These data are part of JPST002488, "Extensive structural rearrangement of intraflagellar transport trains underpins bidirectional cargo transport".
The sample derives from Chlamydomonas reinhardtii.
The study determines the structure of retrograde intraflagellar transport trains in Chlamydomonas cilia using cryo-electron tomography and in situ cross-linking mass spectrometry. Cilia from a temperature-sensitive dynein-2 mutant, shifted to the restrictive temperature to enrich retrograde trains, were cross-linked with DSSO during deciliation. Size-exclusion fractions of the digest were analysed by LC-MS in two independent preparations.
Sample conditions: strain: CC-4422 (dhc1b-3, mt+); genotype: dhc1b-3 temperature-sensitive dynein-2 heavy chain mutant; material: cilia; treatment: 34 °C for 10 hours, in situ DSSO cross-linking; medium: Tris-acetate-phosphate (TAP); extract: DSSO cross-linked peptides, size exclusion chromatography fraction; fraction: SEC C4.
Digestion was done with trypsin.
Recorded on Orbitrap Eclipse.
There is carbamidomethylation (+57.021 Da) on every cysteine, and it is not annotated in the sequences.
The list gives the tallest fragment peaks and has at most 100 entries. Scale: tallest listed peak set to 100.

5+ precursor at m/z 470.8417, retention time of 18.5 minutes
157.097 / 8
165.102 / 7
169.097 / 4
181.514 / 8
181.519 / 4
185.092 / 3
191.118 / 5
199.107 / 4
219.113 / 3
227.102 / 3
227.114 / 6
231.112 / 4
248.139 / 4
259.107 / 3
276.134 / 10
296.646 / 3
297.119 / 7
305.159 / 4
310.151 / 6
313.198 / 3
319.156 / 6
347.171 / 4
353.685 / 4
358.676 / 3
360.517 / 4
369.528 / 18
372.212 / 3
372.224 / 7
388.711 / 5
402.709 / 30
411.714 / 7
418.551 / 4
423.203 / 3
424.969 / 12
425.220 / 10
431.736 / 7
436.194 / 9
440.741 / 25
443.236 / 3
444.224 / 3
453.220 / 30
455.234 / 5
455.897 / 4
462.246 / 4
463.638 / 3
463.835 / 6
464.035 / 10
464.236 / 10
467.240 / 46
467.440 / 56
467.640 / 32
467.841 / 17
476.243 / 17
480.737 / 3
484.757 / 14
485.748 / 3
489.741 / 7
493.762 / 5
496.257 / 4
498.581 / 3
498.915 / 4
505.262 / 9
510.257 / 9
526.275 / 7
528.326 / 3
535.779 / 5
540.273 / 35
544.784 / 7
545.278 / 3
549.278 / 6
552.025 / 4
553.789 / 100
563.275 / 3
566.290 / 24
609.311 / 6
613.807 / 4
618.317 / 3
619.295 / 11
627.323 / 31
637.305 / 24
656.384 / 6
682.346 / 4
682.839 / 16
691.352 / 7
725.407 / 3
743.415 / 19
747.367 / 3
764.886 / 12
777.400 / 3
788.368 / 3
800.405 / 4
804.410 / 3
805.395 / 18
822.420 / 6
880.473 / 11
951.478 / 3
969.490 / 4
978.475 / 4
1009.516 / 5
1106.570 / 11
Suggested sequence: QGQRPSPAFQFPEHSQRPGAK (prob. 99%)
Modified residues: none
Calculated monoisotopic mass: 2349.1727 Da
Intensity explained: 77%
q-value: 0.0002
Taxon: Chlamydomonas reinhardtii
Assignments:
mz,ion
157.097,int(PS-CO)
169.097,int(PA)
185.092,int(PS)
191.118,int(AF-CO)
199.107,int(PE-CO)
219.113,int(AF)
227.102,int(PE)
227.114,b4-NH3²⁺
248.139,int(FQ-CO)
276.134,int(FQ)
297.119,b3-NH3
319.156,b6-NH3²⁺
347.171,int(AFQ)
369.528,y10³⁺
372.212,y7²⁺
372.224,y4
402.709,b8-H2O²⁺
411.714,b8²⁺
418.551,y11³⁺
423.203,int(FQF)
431.736,y8-H2O²⁺
440.741,y8²⁺
444.224,int(PAFQ)
453.220,b4-NH3
467.240,prec-H2O⁵⁺
467.440,prec-NH3⁵⁺
467.640,prec-NH3⁵⁺ 13C
467.841,prec-NH3⁵⁺ 13C2
476.243,b9-H2O²⁺
496.257,y9-H2O²⁺
505.262,y9²⁺
510.257,y13³⁺
528.326,y5
540.273,b10-H2O²⁺
544.784,y10-H2O²⁺
545.278,y10-NH3²⁺
549.278,b10²⁺
553.789,y10²⁺
566.290,y15³⁺
613.807,b11-H2O²⁺
618.317,y11-H2O²⁺
627.323,y11²⁺
637.305,b6-NH3
656.384,y6
682.346,y12-H2O²⁺
682.839,y12-NH3²⁺
691.352,y12²⁺
725.407,y7-H2O
743.415,y7
764.886,y13²⁺
800.405,y14²⁺
804.410,b8-H2O
805.395,b8-NH3
822.420,b8
880.473,y8
951.478,b9-H2O
969.490,b9
1009.516,y9
1106.570,y10